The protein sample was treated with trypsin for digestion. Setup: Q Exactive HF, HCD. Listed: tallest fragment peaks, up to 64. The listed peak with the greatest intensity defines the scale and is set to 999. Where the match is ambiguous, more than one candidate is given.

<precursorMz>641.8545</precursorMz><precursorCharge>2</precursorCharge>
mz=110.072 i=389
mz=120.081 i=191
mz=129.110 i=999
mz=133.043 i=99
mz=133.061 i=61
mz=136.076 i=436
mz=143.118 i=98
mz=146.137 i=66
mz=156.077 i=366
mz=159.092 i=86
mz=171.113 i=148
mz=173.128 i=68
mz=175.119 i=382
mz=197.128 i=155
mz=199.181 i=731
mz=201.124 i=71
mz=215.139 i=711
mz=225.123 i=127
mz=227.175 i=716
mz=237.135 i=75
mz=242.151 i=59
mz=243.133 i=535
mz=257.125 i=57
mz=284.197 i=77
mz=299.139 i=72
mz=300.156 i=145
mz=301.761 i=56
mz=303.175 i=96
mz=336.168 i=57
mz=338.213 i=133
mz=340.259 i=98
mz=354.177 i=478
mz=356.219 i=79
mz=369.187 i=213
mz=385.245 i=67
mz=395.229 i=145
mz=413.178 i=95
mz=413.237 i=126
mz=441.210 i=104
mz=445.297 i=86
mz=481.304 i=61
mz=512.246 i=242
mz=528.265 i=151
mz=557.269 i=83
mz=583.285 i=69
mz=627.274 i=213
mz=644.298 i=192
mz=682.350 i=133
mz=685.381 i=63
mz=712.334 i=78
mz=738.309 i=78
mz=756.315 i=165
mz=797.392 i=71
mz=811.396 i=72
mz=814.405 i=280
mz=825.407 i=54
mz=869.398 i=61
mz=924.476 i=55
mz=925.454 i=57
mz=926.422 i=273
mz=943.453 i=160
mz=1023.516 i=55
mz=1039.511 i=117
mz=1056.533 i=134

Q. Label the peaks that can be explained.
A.
ion	m/z
y1+ +N	133.061
y3+ +HV	369.187
y5+ +ST	557.269
y6+ +S	644.298
y8+ +GI	814.405
y9+ +E	943.453
y10+ +L	1056.533
b2+ +LL	227.175
b3+ +L	340.259
y6-NH3+	627.274
y9-NH3+	926.422
y10-NH3+	1039.511
a2+	199.181
int. LEG	300.156
int. LLE	356.219
int. SSTH	413.178
int. LLEG	413.237
Imm-H	110.072

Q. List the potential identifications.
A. LLLEGISSTHVN (99%)